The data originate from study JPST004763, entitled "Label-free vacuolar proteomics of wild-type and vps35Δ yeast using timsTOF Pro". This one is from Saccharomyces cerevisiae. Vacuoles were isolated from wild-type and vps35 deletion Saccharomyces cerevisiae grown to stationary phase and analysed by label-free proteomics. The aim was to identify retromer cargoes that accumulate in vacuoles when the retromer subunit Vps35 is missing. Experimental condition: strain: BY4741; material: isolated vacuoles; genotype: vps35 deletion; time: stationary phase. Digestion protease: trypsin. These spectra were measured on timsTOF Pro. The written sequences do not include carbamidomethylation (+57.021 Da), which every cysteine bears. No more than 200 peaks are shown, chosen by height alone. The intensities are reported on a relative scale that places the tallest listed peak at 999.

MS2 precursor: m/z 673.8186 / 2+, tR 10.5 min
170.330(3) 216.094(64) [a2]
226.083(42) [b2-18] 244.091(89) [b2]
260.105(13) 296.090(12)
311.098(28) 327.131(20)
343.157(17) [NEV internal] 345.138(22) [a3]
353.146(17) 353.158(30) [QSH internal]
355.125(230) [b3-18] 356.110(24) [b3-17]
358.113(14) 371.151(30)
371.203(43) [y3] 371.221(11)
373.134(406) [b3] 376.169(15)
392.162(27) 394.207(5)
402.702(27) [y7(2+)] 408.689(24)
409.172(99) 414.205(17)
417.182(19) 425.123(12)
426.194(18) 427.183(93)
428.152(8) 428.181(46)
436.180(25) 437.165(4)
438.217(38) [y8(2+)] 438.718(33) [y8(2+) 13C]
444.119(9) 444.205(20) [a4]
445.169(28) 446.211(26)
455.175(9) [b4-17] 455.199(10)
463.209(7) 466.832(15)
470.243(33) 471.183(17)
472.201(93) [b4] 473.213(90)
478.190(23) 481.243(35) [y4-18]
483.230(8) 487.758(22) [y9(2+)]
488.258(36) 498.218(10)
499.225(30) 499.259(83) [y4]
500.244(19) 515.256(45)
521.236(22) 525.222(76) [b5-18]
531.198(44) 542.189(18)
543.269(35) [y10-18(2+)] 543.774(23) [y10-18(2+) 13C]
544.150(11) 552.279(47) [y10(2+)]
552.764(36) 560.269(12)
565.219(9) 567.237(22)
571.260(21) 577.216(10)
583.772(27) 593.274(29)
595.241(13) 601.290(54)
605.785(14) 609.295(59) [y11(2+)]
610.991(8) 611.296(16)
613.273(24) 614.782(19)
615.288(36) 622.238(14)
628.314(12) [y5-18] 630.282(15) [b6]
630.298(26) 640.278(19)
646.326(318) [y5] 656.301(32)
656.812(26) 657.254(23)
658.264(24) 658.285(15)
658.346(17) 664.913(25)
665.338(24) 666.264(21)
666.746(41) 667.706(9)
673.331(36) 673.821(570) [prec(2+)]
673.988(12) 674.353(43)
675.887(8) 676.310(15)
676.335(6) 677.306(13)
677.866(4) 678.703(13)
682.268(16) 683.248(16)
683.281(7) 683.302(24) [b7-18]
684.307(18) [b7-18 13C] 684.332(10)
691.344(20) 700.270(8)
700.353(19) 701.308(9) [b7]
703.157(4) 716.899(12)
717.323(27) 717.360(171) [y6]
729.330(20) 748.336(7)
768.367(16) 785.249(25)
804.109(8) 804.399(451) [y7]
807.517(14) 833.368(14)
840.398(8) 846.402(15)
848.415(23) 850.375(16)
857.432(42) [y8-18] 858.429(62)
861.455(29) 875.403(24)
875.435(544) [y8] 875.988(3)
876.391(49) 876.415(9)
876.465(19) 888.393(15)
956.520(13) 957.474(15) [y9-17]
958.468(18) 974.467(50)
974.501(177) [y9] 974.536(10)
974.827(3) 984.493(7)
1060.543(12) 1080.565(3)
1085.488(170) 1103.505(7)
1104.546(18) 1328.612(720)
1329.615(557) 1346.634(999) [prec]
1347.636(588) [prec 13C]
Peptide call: ENEVASAFQSHK (prob. 99%)
Theoretical neutral mass: 1345.6262 Da
Matched intensity: 58%
Backbone bonds with an ion: 9 of 11
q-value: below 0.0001
Source protein: SAGA complex/transcription factor TFIID complex subunit TAF5 (TAF5, P38129)
Position in protein: 230-241
Residues the ladder does not order: S10-K12